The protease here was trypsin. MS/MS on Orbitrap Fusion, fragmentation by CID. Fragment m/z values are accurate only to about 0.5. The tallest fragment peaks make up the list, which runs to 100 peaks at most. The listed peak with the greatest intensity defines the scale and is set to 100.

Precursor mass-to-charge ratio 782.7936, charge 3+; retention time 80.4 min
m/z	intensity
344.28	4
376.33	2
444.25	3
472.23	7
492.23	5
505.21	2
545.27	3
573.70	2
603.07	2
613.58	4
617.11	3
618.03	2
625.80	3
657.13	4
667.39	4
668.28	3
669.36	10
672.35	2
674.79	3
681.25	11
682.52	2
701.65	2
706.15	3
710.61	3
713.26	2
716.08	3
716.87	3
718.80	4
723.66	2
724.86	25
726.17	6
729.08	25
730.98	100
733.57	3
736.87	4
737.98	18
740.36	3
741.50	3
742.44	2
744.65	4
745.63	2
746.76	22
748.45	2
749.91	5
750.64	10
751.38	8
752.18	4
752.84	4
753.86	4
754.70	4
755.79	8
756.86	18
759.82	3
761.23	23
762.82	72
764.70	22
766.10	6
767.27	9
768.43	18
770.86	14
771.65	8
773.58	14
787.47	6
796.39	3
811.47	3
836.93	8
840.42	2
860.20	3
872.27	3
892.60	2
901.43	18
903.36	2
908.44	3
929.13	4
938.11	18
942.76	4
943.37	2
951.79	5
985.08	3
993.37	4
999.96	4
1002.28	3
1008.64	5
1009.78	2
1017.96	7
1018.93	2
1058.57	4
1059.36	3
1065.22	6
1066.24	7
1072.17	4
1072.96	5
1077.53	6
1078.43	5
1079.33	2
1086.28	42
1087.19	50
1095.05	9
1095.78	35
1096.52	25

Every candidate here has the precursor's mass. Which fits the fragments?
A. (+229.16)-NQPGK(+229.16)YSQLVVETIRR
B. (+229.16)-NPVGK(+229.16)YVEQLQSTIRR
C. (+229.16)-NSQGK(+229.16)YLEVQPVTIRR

Best fit: A

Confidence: 99%
Peaks accounted for: b1 (344.28), b2 (472.23), y4 (545.27), b8^2 (681.25), b15^3 (724.86), b9-H2O^2 (729.08), b9^2 (737.98), y6 (773.58), b12^2 (901.43), y14^2 (938.11), b15^2 (1086.28)